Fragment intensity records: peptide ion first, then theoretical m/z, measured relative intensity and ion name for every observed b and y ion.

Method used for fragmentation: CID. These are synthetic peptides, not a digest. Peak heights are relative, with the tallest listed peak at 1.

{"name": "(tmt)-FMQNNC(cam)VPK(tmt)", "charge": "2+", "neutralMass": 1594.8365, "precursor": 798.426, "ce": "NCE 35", "mz_values": [376.276, 377.239, 473.328, 480.760, 508.279, 572.397, 636.338, 732.428, 750.381, 846.471, 864.424, 960.513, 1024.454, 1088.572, 1123.523, 1219.612, 1220.575], "intensity_values": [0.10, 0.12, 1.00, 0.02, 0.11, 0.07, 0.11, 0.07, 0.08, 0.06, 0.08, 0.09, 0.21, 0.06, 0.55, 0.10, 0.07], "label": ["y1", "b1", "y2", "y6^2", "b2", "y3", "b3", "y4", "b4", "y5", "b5", "y6", "b6", "y7", "b7", "y8", "b8"]}

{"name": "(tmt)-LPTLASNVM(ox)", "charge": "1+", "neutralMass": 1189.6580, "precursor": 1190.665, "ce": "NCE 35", "mz_values": [343.254, 440.307, 466.197, 541.355, 654.439, 725.476, 812.508, 848.418, 926.551, 1025.619], "intensity_values": [0.03, 0.01, 0.01, 0.06, 0.16, 0.27, 0.17, 0.33, 0.37, 1.00], "label": ["b1", "b2", "y4", "b3", "b4", "b5", "b6", "y8", "b7", "b8"]}

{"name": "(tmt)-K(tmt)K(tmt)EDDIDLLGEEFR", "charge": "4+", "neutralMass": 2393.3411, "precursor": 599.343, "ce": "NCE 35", "mz_values": [315.567, 322.187, 358.581, 396.923, 435.266, 451.230, 472.847, 511.303, 537.368, 546.290, 548.997, 580.273, 586.692, 587.428, 605.699, 637.294, 648.713, 652.395, 691.728, 708.937, 740.750, 750.378, 766.450, 822.992, 863.462, 879.534, 908.045, 972.566, 978.489, 1037.088, 1091.573, 1206.600], "intensity_values": [0.01, 0.16, 0.04, 0.28, 0.67, 0.05, 0.07, 1.00, 0.01, 0.01, 0.47, 0.07, 0.26, 0.03, 0.04, 0.40, 0.12, 0.08, 0.26, 0.03, 0.05, 0.12, 0.31, 0.34, 0.09, 0.06, 0.03, 0.02, 0.02, 0.01, 0.06, 0.03], "label": ["b2^3", "y2", "b3^3", "b4^3", "b5^3", "y3", "b2^2", "b7^3", "b3^2", "y9^2", "b8^3", "y4", "b9^3", "b1", "b10^3", "y5", "b11^3", "b5^2", "b12^3", "b6^2", "b13^3", "y6", "b7^2", "b8^2", "y7", "b9^2", "b10^2", "b11^2", "y8", "b12^2", "y9", "y10"]}

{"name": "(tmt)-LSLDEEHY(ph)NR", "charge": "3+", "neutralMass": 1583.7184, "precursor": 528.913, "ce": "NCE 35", "mz_values": [175.119, 289.162, 335.129, 343.254, 399.650, 430.286, 464.171, 521.685, 532.192, 543.370, 578.227, 621.743, 648.789, 658.397, 669.250, 705.811, 787.440, 916.482, 1042.363], "intensity_values": [0.06, 0.10, 0.44, 0.06, 0.07, 0.11, 0.23, 0.02, 0.11, 0.13, 0.02, 0.06, 0.13, 1.00, 0.34, 0.16, 0.43, 0.29, 0.01], "label": ["y1", "y2", "y4^2", "b1", "y5^2", "b2", "y6^2", "y7^2", "y3", "b3", "y8^2", "y9^2", "b8^2", "b4", "y4", "b9^2", "b5", "b6", "y7"]}

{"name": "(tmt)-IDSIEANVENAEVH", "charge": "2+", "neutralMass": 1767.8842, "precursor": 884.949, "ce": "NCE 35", "mz_values": [255.145, 343.254, 384.188, 399.193, 455.225, 456.215, 458.281, 545.313, 556.254, 569.268, 612.796, 658.397, 698.310, 713.826, 787.440, 797.379, 858.477, 911.422, 972.520, 982.459, 1071.588, 1111.501, 1200.631, 1224.585, 1311.618, 1314.674, 1385.711, 1426.645, 1514.754, 1613.822], "intensity_values": [0.06, 0.10, 0.05, 0.02, 0.06, 0.01, 0.32, 0.10, 0.01, 0.16, 0.02, 0.28, 0.15, 0.01, 0.60, 0.06, 0.40, 0.07, 0.50, 0.17, 0.68, 0.11, 0.56, 0.04, 0.22, 0.22, 0.21, 0.11, 0.68, 1.00], "label": ["y2", "b1", "y3", "y7^2", "y4", "y8^2", "b2", "b3", "y10^2", "y5", "y11^2", "b4", "y6", "y13^2", "b5", "y7", "b6", "y8", "b7", "y9", "b8", "y10", "b9", "y11", "y12", "b10", "b11", "y13", "b12", "b13"]}